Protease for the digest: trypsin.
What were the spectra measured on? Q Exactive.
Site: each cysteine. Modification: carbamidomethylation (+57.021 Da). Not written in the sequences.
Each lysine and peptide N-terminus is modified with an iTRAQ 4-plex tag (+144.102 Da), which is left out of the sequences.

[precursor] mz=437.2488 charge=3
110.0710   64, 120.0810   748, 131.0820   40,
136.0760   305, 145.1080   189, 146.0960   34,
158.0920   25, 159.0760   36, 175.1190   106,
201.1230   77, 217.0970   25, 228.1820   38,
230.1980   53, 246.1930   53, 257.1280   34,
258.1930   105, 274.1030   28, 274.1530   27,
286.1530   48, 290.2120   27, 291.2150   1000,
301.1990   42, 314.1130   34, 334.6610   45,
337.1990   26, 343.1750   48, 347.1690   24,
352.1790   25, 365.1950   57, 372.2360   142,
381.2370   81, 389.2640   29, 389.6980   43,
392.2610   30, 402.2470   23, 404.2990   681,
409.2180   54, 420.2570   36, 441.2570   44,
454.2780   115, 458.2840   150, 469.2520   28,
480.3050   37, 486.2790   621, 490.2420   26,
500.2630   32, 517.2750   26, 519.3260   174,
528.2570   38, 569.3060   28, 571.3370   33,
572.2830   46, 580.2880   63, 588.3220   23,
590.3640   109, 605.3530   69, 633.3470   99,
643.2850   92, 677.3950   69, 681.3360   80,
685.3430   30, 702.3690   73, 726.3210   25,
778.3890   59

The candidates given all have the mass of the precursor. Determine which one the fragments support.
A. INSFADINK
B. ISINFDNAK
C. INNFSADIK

Answer: C
Counting the matched b and y ions gives 3 for A, 2 for B and 9 for C.

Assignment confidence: 99%
Matched peaks:
y1+ +K	291.2150
y2+ +I	404.2990
y3+ +D	519.3260
y4+ +A	590.3640
y5+ +S	677.3950
b1+ +I	258.1930
b2+ +N	372.2360
b3+ +N	486.2790
b4+ +F	633.3470
b3-NH3+	469.2520
b5-H2O+	702.3690
a1+	230.1980
a3+	458.2840
a4+	605.3530
internal SA-CO	131.0820
internal SA	159.0760
internal SAD	274.1030
immonium F	120.0810
whole tag	145.1080